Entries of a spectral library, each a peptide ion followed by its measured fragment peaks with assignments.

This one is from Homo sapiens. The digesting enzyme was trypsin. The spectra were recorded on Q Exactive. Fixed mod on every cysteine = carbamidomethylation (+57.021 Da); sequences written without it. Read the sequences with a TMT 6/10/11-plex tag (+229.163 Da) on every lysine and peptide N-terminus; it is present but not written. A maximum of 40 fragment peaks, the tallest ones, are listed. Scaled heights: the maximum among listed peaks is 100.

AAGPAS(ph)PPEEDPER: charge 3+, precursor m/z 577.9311
112.050  3; 112.087  2 Imm-R-NH3; 116.070  3;
136.062  4; 136.076  23; 139.086  16;
152.057  4; 158.092  3 y(1)-NH3; 167.081  6;
175.119  27 y(1); 178.102  3; 199.107  6 int. PE-CO;
210.123  8; 227.102  8 int. PE; 230.170  12 intact tag;
273.212  5 a(1); 301.207  10 b(1); 307.176  5;
319.694  3; 332.199  3; 344.249  4 a(2);
359.216  13; 368.221  67; 372.244  17 b(2);
382.218  4; 383.203  2 y(3)-H2O; 384.187  9 y(3)-NH3;
401.214  62 y(3); 401.268  5 a(3); 429.265  100 b(3);
471.171  3 int. PEED; 516.240  3 y(4); 526.319  3 b(4);
560.307  3; 566.340  7; 645.284  3 y(5);
663.392  10; 666.378  5 b(6)-H3PO4; 774.322  4 y(6);
871.376  21 y(7)
Confidence: 99%

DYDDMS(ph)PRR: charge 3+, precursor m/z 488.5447
112.087  32 Imm-R-NH3; 114.055  11; 116.070  10;
136.075  62 Imm-Y; 158.092  23 y(1)-NH3; 167.081  18;
175.119  100 y(1); 214.639  29 y(3)++; 215.160  24;
230.170  39 intact tag; 240.637  13; 248.180  14;
249.150  13 y(4)-H3PO4++; 251.102  12; 251.152  18;
254.160  10 int. PR; 255.145  11; 263.148  28;
272.171  40; 314.670  92 y(5)-H3PO4++; 325.162  10;
345.196  45 b(1); 372.183  14 y(6)-H3PO4++; 376.275  17;
390.196  16; 411.245  12 y(3)-NH3; 439.253  17;
447.710  39; 455.884  23 parent-H3PO4+++; 461.888  10;
472.233  23; 480.265  26 a(2); 484.271  13;
508.261  36 b(2); 511.228  12 y(8)-H3PO4++; 553.344  11;
587.259  10; 611.307  15; 623.286  44 b(3);
738.312  59 b(4)
Confidence: 95%

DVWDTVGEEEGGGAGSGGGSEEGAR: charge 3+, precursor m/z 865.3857
112.087  12 Imm-R-NH3; 141.066  12; 157.097  11 int. VG;
158.092  20 y(1)-NH3; 159.076  13 int. GE-CO; 175.119  58 y(1);
187.071  45 int. GE; 230.066  24; 230.170  28 intact tag;
241.082  18 int. EE-H2O; 259.092  17 int. EE; 298.103  17;
303.177  21 y(3); 329.134  27; 345.197  40 b(1);
416.269  13 a(2); 432.220  17 y(4); 444.265  38 b(2);
630.345  22 b(3); 636.387  12; 705.315  16 y(7);
745.371  100 b(4); 762.337  17 y(8); 765.431  14;
766.347  22; 819.358  37 y(9); 828.408  44 b(5)-H2O;
846.418  63 b(5); 906.388  21 y(10); 922.436  26;
927.478  15 b(6)-H2O; 945.486  26 b(6); 963.412  58 y(11);
1002.510  25 b(7); 1034.446  14 y(12); 1091.469  12 y(13);
1131.552  16 b(8); 1149.496  11; 1205.521  17 y(15);
1260.595  11 b(9)
Confidence: 99%

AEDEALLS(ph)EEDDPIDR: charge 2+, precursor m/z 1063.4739
112.050  5; 112.087  5 Imm-R-NH3; 116.070  3;
136.062  10; 152.057  14; 153.041  3;
158.092  4 y(1)-NH3; 173.149  4; 175.119  41 y(1);
183.149  11 int. PI-CO; 186.153  3; 211.144  5 int. PI;
230.170  21 intact tag; 273.119  7 y(2)-NH3; 273.212  8 a(1);
290.146  3 y(2); 301.207  9 b(1); 312.049  5;
326.171  5 int. DPI; 376.277  4; 402.255  4 a(2);
430.251  6 b(2); 482.272  3 y(4)-H2O; 483.257  8 y(4)-NH3;
500.282  100 y(4); 545.276  30 b(3); 601.385  3;
615.311  12 y(5); 646.324  8 a(4); 674.318  20 b(4);
717.361  4 a(5); 745.355  24 b(5); 830.446  6 a(6);
858.439  20 b(6); 971.525  4 b(7); 1014.485  7 parent-H3PO4++;
1040.546  3 b(8)-H3PO4; 1413.656  4 b(11)-H3PO4; 1483.689  4 y(13)-H3PO4;
1528.686  10 b(12)-H3PO4
Confidence: 99%